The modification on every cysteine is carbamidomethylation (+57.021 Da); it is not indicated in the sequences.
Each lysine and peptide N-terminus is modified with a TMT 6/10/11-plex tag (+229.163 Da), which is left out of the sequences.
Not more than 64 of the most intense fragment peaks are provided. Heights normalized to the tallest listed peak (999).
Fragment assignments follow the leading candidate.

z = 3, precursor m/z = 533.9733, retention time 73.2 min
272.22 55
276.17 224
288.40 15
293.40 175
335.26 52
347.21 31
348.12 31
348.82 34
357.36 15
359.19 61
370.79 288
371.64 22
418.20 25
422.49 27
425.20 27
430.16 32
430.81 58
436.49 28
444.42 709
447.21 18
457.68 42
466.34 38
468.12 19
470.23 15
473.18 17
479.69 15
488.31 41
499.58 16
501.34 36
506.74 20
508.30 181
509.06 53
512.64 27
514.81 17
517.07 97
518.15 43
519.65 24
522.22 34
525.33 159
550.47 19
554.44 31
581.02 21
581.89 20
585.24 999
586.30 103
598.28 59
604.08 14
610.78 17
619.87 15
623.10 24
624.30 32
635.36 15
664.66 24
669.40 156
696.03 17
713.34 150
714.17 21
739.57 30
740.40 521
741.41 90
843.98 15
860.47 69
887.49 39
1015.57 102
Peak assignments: 272.22 [y2 +PR] | 359.19 [y3 +S] | 488.31 [y4 +E] | 585.24 [y5 +P] | 293.40 [y5++] | 713.34 [y6 +Q] | 860.47 [y7 +F] | 430.81 [y7++] | 466.34 [y8++ +A] | 598.28 [b4] | 669.40 [b5 +A] | 740.40 [b6 +A] | 370.79 [b6++] | 887.49 [b7 +F] | 444.42 [b7++] | 1015.57 [b8 +Q] | 508.30 [b8++] | 586.30 [y5 isotope] | 714.17 [y6 isotope] | 741.41 [b6 isotope]
Putative IDs:
#1 AALLAAFQPESPR - 99%
Formula: C70[13C]4H119N18[15N]O20 | Monoisotopic mass: 1598.8983 Da | Precursor neutral mass: 1598.898 Da

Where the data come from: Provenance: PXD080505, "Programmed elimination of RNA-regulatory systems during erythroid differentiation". Organisms in this study: Homo sapiens and Mus musculus. The sample: material: sorted blood reticulocytes; method: TMT multiplexed, SPS-MS3 with FAIMS; fraction: BPRP fraction 09. Proteolytic enzyme: trypsin. Note that fragmentation was by CID. Fragment m/z values are accurate only to about 0.5.